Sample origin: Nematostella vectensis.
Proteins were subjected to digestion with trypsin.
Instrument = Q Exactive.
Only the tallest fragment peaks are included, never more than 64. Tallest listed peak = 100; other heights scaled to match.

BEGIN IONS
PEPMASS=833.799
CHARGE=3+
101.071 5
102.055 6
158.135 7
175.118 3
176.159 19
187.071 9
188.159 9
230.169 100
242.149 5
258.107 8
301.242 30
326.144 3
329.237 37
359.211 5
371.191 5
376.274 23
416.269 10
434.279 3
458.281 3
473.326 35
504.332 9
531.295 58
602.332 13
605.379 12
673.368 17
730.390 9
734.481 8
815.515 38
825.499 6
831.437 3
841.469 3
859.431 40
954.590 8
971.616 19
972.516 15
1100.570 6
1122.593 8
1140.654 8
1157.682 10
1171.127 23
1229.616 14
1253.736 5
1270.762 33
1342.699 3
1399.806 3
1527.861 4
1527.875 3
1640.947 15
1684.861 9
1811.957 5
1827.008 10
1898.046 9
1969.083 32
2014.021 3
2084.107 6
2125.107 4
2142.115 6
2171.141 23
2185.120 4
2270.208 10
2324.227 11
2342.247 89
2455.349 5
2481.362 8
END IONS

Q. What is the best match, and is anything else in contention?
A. [+229.1629]-VSDAAGEIQEIGERPLTQK[+229.1629]
How sure: 99%

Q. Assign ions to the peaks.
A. 101.07 [Q immonium], 102.06 [E immonium], 187.07 [int. DA], 230.17 [whole tag], 242.15 [int. IQ], 258.11 [int. QE], 301.24 [a1], 329.24 [b1], 371.19 [int. EIQ], 376.27 [y1], 416.27 [b2], 504.33 [y2], 531.30 [b3], 602.33 [b4], 605.38 [y3], 673.37 [b5], 730.39 [b6], 815.52 [y5], 831.44 [a7], 859.43 [b7], 954.59 [y6-NH3], 971.62 [y6], 972.52 [b8], 1100.57 [b9], 1140.65 [y8-NH3], 1157.68 [y8], 1229.62 [b10], 1253.74 [y9-NH3], 1270.76 [y9], 1342.70 [b11], 1399.81 [y10], 1527.88 [y11], 1640.95 [y12], 1684.86 [b14], 1827.01 [y14], 1898.05 [y15], 1969.08 [y16], 2084.11 [y17], 2171.14 [y18]

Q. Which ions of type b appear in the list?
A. b1, b2, b3, b4, b5, b6, b7, b8, b9, b10, b11 and b14.